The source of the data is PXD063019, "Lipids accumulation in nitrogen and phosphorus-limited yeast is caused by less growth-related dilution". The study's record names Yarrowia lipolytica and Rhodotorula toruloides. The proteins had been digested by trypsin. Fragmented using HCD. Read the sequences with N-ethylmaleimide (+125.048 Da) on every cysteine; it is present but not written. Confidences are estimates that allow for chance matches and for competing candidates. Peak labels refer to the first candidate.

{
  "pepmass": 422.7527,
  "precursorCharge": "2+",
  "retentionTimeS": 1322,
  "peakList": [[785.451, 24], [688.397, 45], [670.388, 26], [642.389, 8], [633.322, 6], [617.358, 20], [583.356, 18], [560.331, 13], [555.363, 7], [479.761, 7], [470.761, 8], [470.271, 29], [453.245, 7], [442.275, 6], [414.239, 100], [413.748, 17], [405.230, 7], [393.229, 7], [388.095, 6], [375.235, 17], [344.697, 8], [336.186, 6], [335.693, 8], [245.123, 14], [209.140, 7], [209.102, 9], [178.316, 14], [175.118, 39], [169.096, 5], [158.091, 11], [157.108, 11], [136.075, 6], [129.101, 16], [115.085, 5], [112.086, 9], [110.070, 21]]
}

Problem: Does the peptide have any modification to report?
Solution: No, there is none to report.

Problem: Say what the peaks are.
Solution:
y1 +R: 175.12
y3 +LS: 375.24
y5 +LE: 617.36
y6 +A: 688.40
y6 2+: 344.70
b4: 470.27
b5 +L: 583.36
b6 +S: 670.39
b6 2+: 335.69
y1-H2O: 157.11
y1-NH3: 158.09
y2-NH3: 245.12
y6-NH3 2+: 336.19
b4-NH3: 453.25
a4: 442.28
a5: 555.36
a6: 642.39
precursor-H2O 2+: 413.75
precursor-NH3 2+: 414.24
immonium R-NH3: 112.09

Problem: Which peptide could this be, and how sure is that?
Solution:
1) RALELSR	probable

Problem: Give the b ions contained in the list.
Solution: b4, b5 and b6.

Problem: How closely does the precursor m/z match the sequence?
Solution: m/z (calc) = 422.7536; error = -2.1 ppm.